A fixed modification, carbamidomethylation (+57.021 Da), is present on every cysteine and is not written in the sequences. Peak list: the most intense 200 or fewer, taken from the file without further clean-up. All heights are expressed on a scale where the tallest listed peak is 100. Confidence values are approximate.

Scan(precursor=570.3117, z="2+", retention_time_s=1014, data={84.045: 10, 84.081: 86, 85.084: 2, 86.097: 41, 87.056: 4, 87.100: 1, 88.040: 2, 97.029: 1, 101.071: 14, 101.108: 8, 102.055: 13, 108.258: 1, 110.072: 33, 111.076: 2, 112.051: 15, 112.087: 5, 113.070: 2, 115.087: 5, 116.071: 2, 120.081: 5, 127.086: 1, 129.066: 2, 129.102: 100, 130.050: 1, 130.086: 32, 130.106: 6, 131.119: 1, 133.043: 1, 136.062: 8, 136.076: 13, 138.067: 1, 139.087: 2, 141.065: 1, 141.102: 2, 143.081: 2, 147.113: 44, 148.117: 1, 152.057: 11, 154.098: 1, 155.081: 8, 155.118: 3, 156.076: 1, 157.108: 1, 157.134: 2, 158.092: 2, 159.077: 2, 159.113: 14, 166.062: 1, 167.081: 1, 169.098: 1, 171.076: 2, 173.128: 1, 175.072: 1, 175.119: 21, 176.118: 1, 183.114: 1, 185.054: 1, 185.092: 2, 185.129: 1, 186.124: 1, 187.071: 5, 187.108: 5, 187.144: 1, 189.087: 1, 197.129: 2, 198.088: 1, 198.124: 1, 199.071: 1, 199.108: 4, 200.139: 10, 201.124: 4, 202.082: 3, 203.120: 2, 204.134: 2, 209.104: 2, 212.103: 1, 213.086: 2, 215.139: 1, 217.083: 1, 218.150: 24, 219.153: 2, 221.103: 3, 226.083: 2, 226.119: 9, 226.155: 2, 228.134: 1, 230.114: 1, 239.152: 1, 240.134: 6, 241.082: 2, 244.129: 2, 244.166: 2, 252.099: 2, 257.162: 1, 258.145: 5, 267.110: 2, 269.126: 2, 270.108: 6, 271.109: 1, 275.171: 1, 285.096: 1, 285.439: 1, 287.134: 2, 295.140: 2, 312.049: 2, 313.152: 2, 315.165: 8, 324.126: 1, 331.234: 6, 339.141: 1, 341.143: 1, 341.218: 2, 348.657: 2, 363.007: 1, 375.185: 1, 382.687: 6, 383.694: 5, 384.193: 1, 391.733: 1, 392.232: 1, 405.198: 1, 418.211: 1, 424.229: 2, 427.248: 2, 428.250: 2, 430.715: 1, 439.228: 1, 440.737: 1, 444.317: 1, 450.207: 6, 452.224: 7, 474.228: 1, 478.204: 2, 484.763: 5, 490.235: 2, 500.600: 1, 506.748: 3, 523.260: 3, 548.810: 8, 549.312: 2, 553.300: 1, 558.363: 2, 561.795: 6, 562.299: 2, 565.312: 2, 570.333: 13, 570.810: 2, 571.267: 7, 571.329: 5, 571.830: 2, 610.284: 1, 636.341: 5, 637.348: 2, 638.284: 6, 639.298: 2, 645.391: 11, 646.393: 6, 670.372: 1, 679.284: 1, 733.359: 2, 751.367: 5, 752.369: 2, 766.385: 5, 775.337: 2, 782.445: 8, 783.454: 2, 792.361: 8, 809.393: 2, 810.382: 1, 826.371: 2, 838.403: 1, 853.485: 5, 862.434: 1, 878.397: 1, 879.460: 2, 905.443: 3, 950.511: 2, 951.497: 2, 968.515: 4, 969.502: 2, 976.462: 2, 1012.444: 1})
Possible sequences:
  (carb)-KDAHSNLLAK [near certain]
Molecular formula: C48H82N16O16
Precursor error: -0.5 ppm
Share of listed intensity explained: 56%
Protein: Protein NipSnap homolog 2 (NIPSNAP2, O75323)
Measured neutral mass: 1138.609 Da
Order not shown by the fragments: none
Matched peaks:
147.113	y1
218.150	y2
331.234	y3
444.317	y4
558.363	y5
645.391	y6
782.445	y7
391.733	y7(2+)
853.485	y8
427.248	y8(2+)
968.515	y9
484.763	y9(2+)
287.134	b2
348.657	b6(2+)
809.393	b7
405.198	b7(2+)
129.102	y1-H2O
130.086	y1-NH3
200.139	y2-H2O
201.124	y2-NH3
950.511	y9-H2O
951.497	y9-NH3
269.126	b2-H2O
270.108	b2-NH3
341.143	b3-NH3
478.204	b4-NH3
679.284	b6-NH3
792.361	b7-NH3
905.443	b8-NH3
561.795	precursor-NH3(2+)
315.165	int. SNL
339.141	int. HSN
341.218	int. NLL
428.250	int. SNLL
452.224	int. HSNL
84.081	immonium K-NH3
86.097	immonium L/I
87.056	immonium N
88.040	immonium D
101.108	immonium K
110.072	immonium H
85.084	immonium K-NH3 M+1
87.100	immonium L/I M+1
111.076	immonium H M+1
130.106	y1-H2O M+1
148.117	y1 M+1
219.153	y2 M+1
271.109	b2-NH3 M+1
562.299	precursor-NH3(2+) M+1
646.393	y6 M+1
783.454	y7 M+1

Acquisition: Sample source (organism): Homo sapiens. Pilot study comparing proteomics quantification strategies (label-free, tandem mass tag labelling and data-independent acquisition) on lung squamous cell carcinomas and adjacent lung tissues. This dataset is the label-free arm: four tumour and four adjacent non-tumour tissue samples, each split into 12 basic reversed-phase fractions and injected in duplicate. The digesting enzyme was trypsin. MS/MS fragmentation: HCD.